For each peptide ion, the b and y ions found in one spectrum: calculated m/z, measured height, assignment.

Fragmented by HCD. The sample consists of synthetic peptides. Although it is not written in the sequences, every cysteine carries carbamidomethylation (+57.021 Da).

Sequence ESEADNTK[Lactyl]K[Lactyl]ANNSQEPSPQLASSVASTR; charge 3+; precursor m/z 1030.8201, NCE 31
m/z 175.119 intensity 37 ann y1
m/z 276.167 intensity 11 ann y2
m/z 346.124 intensity 23 ann b3
m/z 363.199 intensity 21 ann y3
m/z 434.236 intensity 63 ann y4
m/z 474.201 intensity 2 ann b8^2+
m/z 532.189 intensity 3 ann b5
m/z 533.304 intensity 3 ann y5
m/z 558.804 intensity 80 ann y11^2+
m/z 620.336 intensity 7 ann y6
m/z 646.231 intensity 2 ann b6
m/z 650.846 intensity 36 ann y13^2+
m/z 707.368 intensity 69 ann y7
m/z 747.279 intensity 9 ann b7
m/z 778.405 intensity 57 ann y8
m/z 779.397 intensity 14 ann y15^2+
m/z 822.913 intensity 3 ann y16^2+
m/z 891.489 intensity 20 ann y9
m/z 947.395 intensity 18 ann b8
m/z 972.474 intensity 21 ann y19^2+
m/z 1019.548 intensity 13 ann y10
m/z 1072.533 intensity 11 ann y20^2+
m/z 1116.601 intensity 39 ann y11
m/z 1147.511 intensity 22 ann b9
m/z 1172.591 intensity 3 ann y21^2+
m/z 1192.546 intensity 3 ann b21^2+
m/z 1203.633 intensity 19 ann y12
m/z 1218.548 intensity 5 ann b10
m/z 1300.686 intensity 100 ann y13
m/z 1429.728 intensity 13 ann y14
m/z 1446.634 intensity 1 ann b12
m/z 1557.787 intensity 8 ann y15
m/z 1661.725 intensity 4 ann b14
m/z 1790.767 intensity 11 ann b15

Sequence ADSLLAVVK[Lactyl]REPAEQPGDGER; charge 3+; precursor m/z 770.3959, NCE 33
m/z 175.119 intensity 29 ann y1
m/z 187.071 intensity 6 ann b2
m/z 274.103 intensity 20 ann b3
m/z 315.646 intensity 3 ann y6^2+
m/z 361.183 intensity 34 ann y3
m/z 387.187 intensity 10 ann b4
m/z 500.271 intensity 6 ann b5
m/z 528.241 intensity 2 ann y10^2+
m/z 533.231 intensity 3 ann y5
m/z 571.309 intensity 3 ann b6
m/z 630.284 intensity 22 ann y6
m/z 670.377 intensity 3 ann b7
m/z 670.813 intensity 17 ann y12^2+
m/z 758.343 intensity 9 ann y7
m/z 770.871 intensity 23 ann y13^2+
m/z 820.405 intensity 35 ann y14^2+
m/z 869.940 intensity 45 ann y15^2+
m/z 887.385 intensity 5 ann y8
m/z 905.458 intensity 100 ann y16^2+
m/z 958.422 intensity 5 ann y9
m/z 962.000 intensity 46 ann y17^2+
m/z 1018.542 intensity 4 ann y18^2+
m/z 1055.475 intensity 18 ann y10
m/z 1062.058 intensity 4 ann y19^2+
m/z 1184.518 intensity 4 ann y11
m/z 1254.705 intensity 4 ann b11

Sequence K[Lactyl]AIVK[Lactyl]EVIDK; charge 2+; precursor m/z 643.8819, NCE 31
m/z 147.113 intensity 86 ann y1
m/z 262.140 intensity 27 ann y2
m/z 272.160 intensity 80 ann b2
m/z 302.171 intensity 12 ann y5^2+
m/z 375.224 intensity 80 ann y3
m/z 385.245 intensity 100 ann b3
m/z 474.292 intensity 28 ann y4
m/z 508.305 intensity 15 ann y8^2+
m/z 684.429 intensity 8 ann b5
m/z 803.451 intensity 17 ann y6
m/z 813.472 intensity 2 ann b6
m/z 902.519 intensity 55 ann y7
m/z 1015.603 intensity 70 ann y8
m/z 1086.641 intensity 28 ann y9

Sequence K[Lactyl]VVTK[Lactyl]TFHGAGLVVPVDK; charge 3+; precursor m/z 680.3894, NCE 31
m/z 147.113 intensity 29 ann y1
m/z 262.140 intensity 41 ann y2
m/z 300.192 intensity 57 ann b2
m/z 361.208 intensity 9 ann y3
m/z 399.260 intensity 18 ann b3
m/z 401.239 intensity 4 ann b6^2+
m/z 458.261 intensity 100 ann y4
m/z 500.308 intensity 1 ann b4
m/z 543.303 intensity 3 ann b8^2+
m/z 546.314 intensity 15 ann y11^2+
m/z 557.329 intensity 12 ann y5
m/z 607.332 intensity 4 ann b10^2+
m/z 619.848 intensity 1 ann y12^2+
m/z 635.843 intensity 2 ann b11^2+
m/z 656.398 intensity 7 ann y6
m/z 670.372 intensity 6 ann y13^2+
m/z 692.385 intensity 3 ann b12^2+
m/z 700.424 intensity 1 ann b5
m/z 770.430 intensity 3 ann y14^2+
m/z 820.954 intensity 23 ann y15^2+
m/z 870.488 intensity 48 ann y16^2+
m/z 897.540 intensity 6 ann y9
m/z 920.022 intensity 11 ann y17^2+
m/z 954.562 intensity 25 ann y10
m/z 1085.599 intensity 6 ann b8
m/z 1091.621 intensity 9 ann y11
m/z 1142.620 intensity 1 ann b9
m/z 1238.689 intensity 5 ann y12
m/z 1270.679 intensity 3 ann b11
m/z 1339.737 intensity 1 ann y13
m/z 1383.763 intensity 1 ann b12
m/z 1482.832 intensity 1 ann b13
m/z 1581.900 intensity 1 ann b14

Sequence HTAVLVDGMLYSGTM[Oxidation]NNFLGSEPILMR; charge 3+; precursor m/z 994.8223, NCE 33
m/z 175.119 intensity 100 ann y1
m/z 397.214 intensity 13 ann b8^2+
m/z 522.303 intensity 21 ann b5
m/z 629.380 intensity 30 ann y5
m/z 758.423 intensity 13 ann y6
m/z 793.420 intensity 17 ann b8
m/z 796.876 intensity 14 ann b15^2+
m/z 845.455 intensity 16 ann y7
m/z 902.476 intensity 73 ann y8
m/z 924.461 intensity 22 ann b9
m/z 1015.560 intensity 62 ann y9
m/z 1162.629 intensity 20 ann y10
m/z 1200.608 intensity 19 ann b11

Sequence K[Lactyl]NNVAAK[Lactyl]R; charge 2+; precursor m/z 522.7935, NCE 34
m/z 175.119 intensity 54 ann y1
m/z 375.235 intensity 6 ann y2
m/z 446.272 intensity 14 ann y3
m/z 517.309 intensity 52 ann y4
m/z 616.378 intensity 100 ann y5

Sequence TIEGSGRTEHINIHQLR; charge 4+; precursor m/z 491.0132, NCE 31
m/z 175.119 intensity 32 ann y1
m/z 185.112 intensity 1 ann y4^3+
m/z 215.139 intensity 24 ann b2
m/z 277.164 intensity 9 ann y4^2+
m/z 288.203 intensity 9 ann y2
m/z 333.706 intensity 1 ann y5^2+
m/z 344.182 intensity 2 ann b3
m/z 390.727 intensity 2 ann y6^2+
m/z 401.203 intensity 1 ann b4
m/z 416.262 intensity 8 ann y3
m/z 447.269 intensity 14 ann y7^2+
m/z 466.228 intensity 1 ann b9^2+
m/z 470.244 intensity 3 ann b13^3+
m/z 472.932 intensity 1 ann y11^3+
m/z 491.939 intensity 2 ann y12^3+
m/z 515.799 intensity 7 ann y8^2+
m/z 520.950 intensity 2 ann y13^3+
m/z 539.957 intensity 25 ann y14^3+
m/z 553.320 intensity 22 ann y4
m/z 582.971 intensity 100 ann y15^3+
m/z 620.666 intensity 8 ann y16^3+
m/z 630.844 intensity 1 ann y10^2+
m/z 666.405 intensity 9 ann y5
m/z 780.448 intensity 23 ann y6
m/z 780.921 intensity 2 ann y13^2+
m/z 809.432 intensity 8 ann y14^2+
m/z 873.953 intensity 5 ann y15^2+
m/z 893.532 intensity 5 ann y7

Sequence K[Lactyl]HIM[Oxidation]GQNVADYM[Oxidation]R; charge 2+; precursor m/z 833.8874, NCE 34
m/z 175.119 intensity 18 ann y1
m/z 322.154 intensity 3 ann y2
m/z 338.182 intensity 100 ann b2
m/z 451.266 intensity 34 ann b3
m/z 485.218 intensity 9 ann y3
m/z 598.302 intensity 6 ann b4
m/z 600.245 intensity 3 ann y4
m/z 671.282 intensity 5 ann y5
m/z 733.829 intensity 7 ann y12^2+
m/z 783.382 intensity 3 ann b6
m/z 884.393 intensity 4 ann y7
m/z 897.425 intensity 3 ann b7
m/z 1069.473 intensity 9 ann y9
m/z 1182.557 intensity 2 ann b10
m/z 1216.509 intensity 6 ann y10
m/z 1329.593 intensity 5 ann y11

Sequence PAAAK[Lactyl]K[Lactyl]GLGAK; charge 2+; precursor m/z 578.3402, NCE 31
m/z 147.113 intensity 30 ann y1
m/z 169.097 intensity 100 ann b2
m/z 218.150 intensity 10 ann y2
m/z 240.134 intensity 54 ann b3
m/z 275.171 intensity 26 ann y3
m/z 311.171 intensity 19 ann b4
m/z 356.205 intensity 5 ann b6^2+
m/z 388.255 intensity 5 ann y4
m/z 423.258 intensity 8 ann y7^2+
m/z 441.258 intensity 6 ann b8^2+
m/z 445.277 intensity 39 ann y5
m/z 458.777 intensity 7 ann y8^2+
m/z 469.769 intensity 1 ann b9^2+
m/z 494.295 intensity 7 ann y9^2+
m/z 505.287 intensity 1 ann b10^2+
m/z 511.287 intensity 10 ann b5
m/z 529.814 intensity 6 ann y10^2+
m/z 645.393 intensity 41 ann y6
m/z 711.404 intensity 9 ann b6
m/z 768.425 intensity 7 ann b7
m/z 845.509 intensity 29 ann y7
m/z 881.509 intensity 2 ann b8
m/z 916.546 intensity 50 ann y8
m/z 938.531 intensity 3 ann b9
m/z 987.583 intensity 84 ann y9
m/z 1009.568 intensity 2 ann b10
m/z 1058.620 intensity 49 ann y10

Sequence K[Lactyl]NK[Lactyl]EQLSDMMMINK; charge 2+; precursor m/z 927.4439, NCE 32
m/z 147.113 intensity 74 ann y1
m/z 261.156 intensity 92 ann y2
m/z 315.166 intensity 70 ann b2
m/z 374.240 intensity 35 ann y3
m/z 505.280 intensity 25 ann y4
m/z 515.282 intensity 100 ann b3
m/z 544.267 intensity 9 ann b8^2+
m/z 605.785 intensity 10 ann y10^2+
m/z 609.787 intensity 2 ann b9^2+
m/z 636.321 intensity 24 ann y5
m/z 644.325 intensity 35 ann b4
m/z 675.307 intensity 3 ann b10^2+
m/z 767.361 intensity 14 ann y6
m/z 882.388 intensity 11 ann y7
m/z 969.420 intensity 34 ann y8
m/z 972.500 intensity 10 ann b7
m/z 1082.504 intensity 53 ann y9
m/z 1087.527 intensity 9 ann b8
m/z 1210.563 intensity 34 ann y10
m/z 1218.567 intensity 12 ann b9
m/z 1339.605 intensity 20 ann y11
m/z 1349.608 intensity 1 ann b10
m/z 1480.648 intensity 4 ann b11
m/z 1539.722 intensity 27 ann y12
m/z 1653.765 intensity 2 ann y13
m/z 1707.775 intensity 2 ann b13

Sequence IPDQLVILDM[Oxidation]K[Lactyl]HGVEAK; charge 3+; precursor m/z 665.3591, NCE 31
m/z 147.113 intensity 27 ann y1
m/z 211.144 intensity 39 ann b2
m/z 218.150 intensity 32 ann y2
m/z 320.674 intensity 3 ann y6^2+
m/z 326.171 intensity 14 ann b3
m/z 347.193 intensity 5 ann y3
m/z 446.261 intensity 7 ann y4
m/z 454.230 intensity 100 ann b4
m/z 494.250 intensity 7 ann y8^2+
m/z 503.282 intensity 6 ann y5
m/z 551.763 intensity 18 ann y9^2+
m/z 567.314 intensity 90 ann b5
m/z 608.306 intensity 22 ann y10^2+
m/z 640.341 intensity 1 ann y6
m/z 664.848 intensity 33 ann y11^2+
m/z 714.382 intensity 9 ann y12^2+
m/z 770.924 intensity 25 ann y13^2+
m/z 834.953 intensity 3 ann y14^2+
m/z 888.964 intensity 4 ann b15^2+
m/z 987.493 intensity 1 ann y8
m/z 1007.577 intensity 4 ann b9
m/z 1102.520 intensity 11 ann y9
m/z 1154.613 intensity 2 ann b10
m/z 1215.604 intensity 16 ann y10

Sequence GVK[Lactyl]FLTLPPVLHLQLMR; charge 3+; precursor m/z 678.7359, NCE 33
m/z 157.097 intensity 3 ann b2
m/z 175.119 intensity 9 ann y1
m/z 306.159 intensity 1 ann y2
m/z 357.213 intensity 26 ann b3
m/z 399.226 intensity 3 ann y6^2+
m/z 419.243 intensity 1 ann y3
m/z 455.768 intensity 2 ann y7^2+
m/z 504.282 intensity 2 ann b4
m/z 547.302 intensity 5 ann y4
m/z 553.829 intensity 19 ann y9^2+
m/z 602.355 intensity 100 ann y10^2+
m/z 617.366 intensity 2 ann b5
m/z 658.897 intensity 3 ann y11^2+
m/z 660.386 intensity 7 ann y5
m/z 709.421 intensity 1 ann y12^2+
m/z 765.963 intensity 1 ann y13^2+
m/z 797.445 intensity 14 ann y6
m/z 910.529 intensity 10 ann y7
m/z 1009.598 intensity 5 ann y8
m/z 1106.650 intensity 25 ann y9
m/z 1203.703 intensity 39 ann y10
m/z 1316.787 intensity 2 ann y11
m/z 1417.835 intensity 3 ann y12